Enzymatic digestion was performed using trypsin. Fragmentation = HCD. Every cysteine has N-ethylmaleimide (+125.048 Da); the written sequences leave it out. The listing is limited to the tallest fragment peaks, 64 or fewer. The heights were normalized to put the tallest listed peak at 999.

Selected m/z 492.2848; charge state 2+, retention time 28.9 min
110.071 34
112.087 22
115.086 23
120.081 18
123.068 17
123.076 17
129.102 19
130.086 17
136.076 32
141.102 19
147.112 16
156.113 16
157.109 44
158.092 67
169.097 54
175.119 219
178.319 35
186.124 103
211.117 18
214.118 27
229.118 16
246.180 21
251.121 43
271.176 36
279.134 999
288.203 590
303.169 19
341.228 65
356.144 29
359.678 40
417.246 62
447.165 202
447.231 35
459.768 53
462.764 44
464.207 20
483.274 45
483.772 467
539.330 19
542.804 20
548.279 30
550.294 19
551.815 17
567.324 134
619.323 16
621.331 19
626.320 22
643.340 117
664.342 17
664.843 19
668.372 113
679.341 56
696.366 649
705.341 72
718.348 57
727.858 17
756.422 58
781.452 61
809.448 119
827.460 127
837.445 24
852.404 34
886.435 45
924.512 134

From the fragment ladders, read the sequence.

Precursor: m/z 492.2848; charge: 2+; neutral mass: 982.555 Da.

Take water plus a proton (19.018) as the start and read the y series from the C-terminus:
y1 175.119: +156.101 = R
y2 288.203: +113.084 = L/I
y3 417.246: +129.043 = E
y5 643.340: +226.094 = a gap that may be E + P (this step gives no order)
y6 756.422: +113.082 = L/I
y7 827.460: +71.038 = A
Interval from the last y ion to the full peptide (MH+): 156.10 = R

b fragments, read from the N-terminus, starting with one proton (1.007):
b? 341.228: +340.221 = residues not identified by this step
b? 567.324: +226.096 = a gap that may be E + P (this step gives no order)
b? 696.366: +129.042 = E
b? 809.448: +113.082 = L/I
Step from the last b ion to MH+ less water: 156.10 = R

The steps fix RAL[gap 226.096]ELR, where a mass stands for residues that they leave open. L is written for L/I.

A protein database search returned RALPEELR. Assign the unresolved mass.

The gap of 226.096 is PE, calculated 226.095.
Calculated mass 982.556 Da; observed 982.555 Da.

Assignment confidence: secure, 99%
Interpreted peaks: 175.12 -> y1, 288.20 -> y2, 417.25 -> y3, 643.34 -> y5, 756.42 -> y6, 827.46 -> y7, 341.23 -> b3, 567.32 -> b5, 696.37 -> b6, 809.45 -> b7, 157.11 -> y1-18, 158.09 -> y1-17, 271.18 -> y2-17, 211.12 -> b2-17, 550.29 -> b5-17, 679.34 -> b6-17, 539.33 -> a5, 668.37 -> a6, 781.45 -> a7, 483.27 -> p-18(2+), 483.77 -> p-17(2+), 356.14 -> int PEE, 112.09 -> R-17 immonium